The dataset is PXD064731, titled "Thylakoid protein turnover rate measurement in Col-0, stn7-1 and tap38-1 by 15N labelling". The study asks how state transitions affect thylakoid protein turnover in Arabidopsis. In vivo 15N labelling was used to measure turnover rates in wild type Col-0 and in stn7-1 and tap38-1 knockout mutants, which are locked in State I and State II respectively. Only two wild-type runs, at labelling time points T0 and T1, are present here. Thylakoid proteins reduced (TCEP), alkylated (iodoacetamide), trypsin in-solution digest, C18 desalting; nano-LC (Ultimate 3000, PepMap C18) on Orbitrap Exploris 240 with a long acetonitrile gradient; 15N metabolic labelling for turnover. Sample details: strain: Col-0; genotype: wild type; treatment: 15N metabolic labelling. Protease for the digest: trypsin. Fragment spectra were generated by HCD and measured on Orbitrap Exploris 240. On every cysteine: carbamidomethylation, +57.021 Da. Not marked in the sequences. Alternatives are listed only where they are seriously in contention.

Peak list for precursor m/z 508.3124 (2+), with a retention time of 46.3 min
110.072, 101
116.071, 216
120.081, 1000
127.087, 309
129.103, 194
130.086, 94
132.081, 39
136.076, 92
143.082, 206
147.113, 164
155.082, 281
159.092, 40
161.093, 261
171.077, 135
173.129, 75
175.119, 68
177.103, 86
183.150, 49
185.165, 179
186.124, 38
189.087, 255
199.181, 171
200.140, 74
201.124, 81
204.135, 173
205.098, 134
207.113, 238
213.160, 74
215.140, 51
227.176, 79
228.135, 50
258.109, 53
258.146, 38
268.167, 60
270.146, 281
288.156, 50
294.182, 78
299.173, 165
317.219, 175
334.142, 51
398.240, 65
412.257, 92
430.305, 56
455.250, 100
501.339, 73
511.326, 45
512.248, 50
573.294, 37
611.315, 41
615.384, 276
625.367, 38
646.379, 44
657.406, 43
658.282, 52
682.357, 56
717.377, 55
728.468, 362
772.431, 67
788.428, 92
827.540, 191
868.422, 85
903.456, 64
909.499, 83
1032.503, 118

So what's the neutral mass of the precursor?
M = (m/z − 1.00728) × 2 = 1014.610 Da.

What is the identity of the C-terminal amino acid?
K (lysine).

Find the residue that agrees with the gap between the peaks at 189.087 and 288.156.
Gap 99.069: valine (V), residue mass 99.068.

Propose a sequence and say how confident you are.
STVINALLGK (high, 99%)

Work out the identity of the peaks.
728.468 (y7), 270.146 (b3-H2O), 615.384 (y6), 161.093 (a2), 189.087 (b2), 129.103 (y1-H2O), 827.540 (y8), 317.219 (y3), 204.135 (y2), 299.173 (internal INA), 147.113 (y1), 171.077 (b2-H2O), 130.086 (y1-NH3), 412.257 (internal INAL), 501.339 (y5), 398.240 (internal VINA), 430.305 (y4), 288.156 (b3), 186.124 (y2-H2O)
Likely co-fragmented peptide: GPILLEDYHLVEK, charge 3, m/z 509.28; its peaks: 155.082 (b2), 268.167 (b3), 625.367 (y5), 788.428 (y6), 903.456 (y7), 1032.503 (y8)